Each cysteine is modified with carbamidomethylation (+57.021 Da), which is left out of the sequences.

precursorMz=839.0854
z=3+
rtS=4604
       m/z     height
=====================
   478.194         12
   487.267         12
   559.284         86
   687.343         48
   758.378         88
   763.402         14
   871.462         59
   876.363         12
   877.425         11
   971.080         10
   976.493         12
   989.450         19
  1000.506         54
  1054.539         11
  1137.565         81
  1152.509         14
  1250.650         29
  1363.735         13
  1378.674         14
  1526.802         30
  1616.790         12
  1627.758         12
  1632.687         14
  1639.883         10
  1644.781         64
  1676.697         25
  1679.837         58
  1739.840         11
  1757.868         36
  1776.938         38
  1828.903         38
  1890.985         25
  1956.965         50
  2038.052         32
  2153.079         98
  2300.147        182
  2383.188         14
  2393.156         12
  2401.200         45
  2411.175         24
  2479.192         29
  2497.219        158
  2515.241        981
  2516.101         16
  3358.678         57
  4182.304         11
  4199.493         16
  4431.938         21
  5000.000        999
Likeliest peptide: NTFDFNHIYILHELAQPSAER, near certain, 99%
Formula: C114H167N31O34 | Share of listed intensity explained: 59% | Cleavages seen: 16 of 20 | Observed mass: 2514.234 Da | Order not shown by the fragments: P17-R21
Matched peaks: b4 478.19, y5 559.28, y6 687.34, y7 758.38, y8 871.46, b7 876.36, b8 989.45, y9 1000.51, y10 1137.57, b9 1152.51, y11 1250.65, y12 1363.74, b11 1378.67, y13 1526.80, a13 1616.79, b13-NH3 1627.76, y14 1639.88, b13 1644.78, b14 1757.87, y15 1776.94, b15 1828.90, y16 1890.99, b16 1956.97, y17 2038.05, y18 2153.08, y19 2300.15, y20-H2O 2383.19, y20 2401.20, precursor 2515.24

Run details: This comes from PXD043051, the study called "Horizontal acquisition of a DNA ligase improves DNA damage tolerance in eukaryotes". The sample under study is from Adineta vaga. The sample: material: whole animal soluble protein extract. Digest: trypsin. Mass spectrometer used: timsTOF Pro.